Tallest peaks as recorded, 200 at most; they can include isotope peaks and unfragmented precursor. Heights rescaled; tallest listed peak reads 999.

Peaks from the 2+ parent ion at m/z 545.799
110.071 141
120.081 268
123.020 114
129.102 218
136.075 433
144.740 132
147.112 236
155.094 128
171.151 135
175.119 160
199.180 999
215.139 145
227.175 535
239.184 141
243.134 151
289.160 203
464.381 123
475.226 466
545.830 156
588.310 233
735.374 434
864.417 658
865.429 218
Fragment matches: immonium F 120.081; y1 175.119; a2 199.180; internal LE-CO 215.139; b2 227.175; internal LE 243.134; y2 289.160; y4 475.226; y5 588.310; y6 735.374; y7 864.417
Ranked matches: {"LLEFIGENR": "99%"}
Mods: none
Theoretical neutral mass: 1089.5819 Da
Explained intensity: 66%
Backbone bonds with an ion: 6 of 8
Observed mass: 1089.583 Da
Residues whose order the peaks leave open: G6-E7

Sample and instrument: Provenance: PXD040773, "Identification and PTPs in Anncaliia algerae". Sample source (organism): Anncaliia algerae. Sample details: material: purified polar tubes from germinated spores; extract: sequential extract: 2.5% SDS, then 2.5% SDS with 100 mM DTT. Proteins were cut into peptides with trypsin. Mass spectrometer: Q Exactive HF. Fragmentation method: HCD.